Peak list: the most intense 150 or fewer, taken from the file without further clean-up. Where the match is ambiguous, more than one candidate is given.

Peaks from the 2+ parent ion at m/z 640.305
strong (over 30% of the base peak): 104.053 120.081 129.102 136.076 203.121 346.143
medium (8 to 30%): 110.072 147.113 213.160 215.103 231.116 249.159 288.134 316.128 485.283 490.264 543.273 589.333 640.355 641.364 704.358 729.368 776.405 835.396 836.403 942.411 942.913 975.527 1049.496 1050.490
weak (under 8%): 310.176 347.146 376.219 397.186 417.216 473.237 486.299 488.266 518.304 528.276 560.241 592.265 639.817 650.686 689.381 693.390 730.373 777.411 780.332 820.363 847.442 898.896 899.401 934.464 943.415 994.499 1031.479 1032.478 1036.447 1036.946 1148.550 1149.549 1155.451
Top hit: MVDVMDVNTQK - 0.99
PTMs: none
Calculated monoisotopic mass: 1278.5948 Da
Matched intensity: 46%
Bonds covered: 9 of 10
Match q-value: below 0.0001
Source protein: Lysine-specific demethylase 2A (Kdm2a, P59997)
Location: 107-117
Residues the ladder does not order: T9-Q10
Fragment annotation:
- 147.113: y1
- 376.219: y3
- 490.264: y4
- 589.333: y5
- 704.358: y6
- 835.396: y7
- 934.464: y8
- 1049.496: y9
- 1148.550: y10
- 231.116: b2
- 346.143: b3
- 129.102: y1-H2O
- 473.237: y4-NH3
- 1031.479: y9-H2O
- 1032.478: y9-NH3
- 203.121: a2
- 104.053: immonium M
- 347.146: b3 isotope
- 836.403: y7 isotope
- 1149.549: y10 isotope

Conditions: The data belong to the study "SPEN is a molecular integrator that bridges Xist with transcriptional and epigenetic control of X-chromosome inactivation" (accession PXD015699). Taxonomy: Mus musculus. Conditions of this sample: material: nuclear extract; extract: GFP-trap immunoprecipitate. Protein digestion was performed with trypsin. Spectra were acquired by HCD fragmentation; the instrument was Q Exactive HF-X.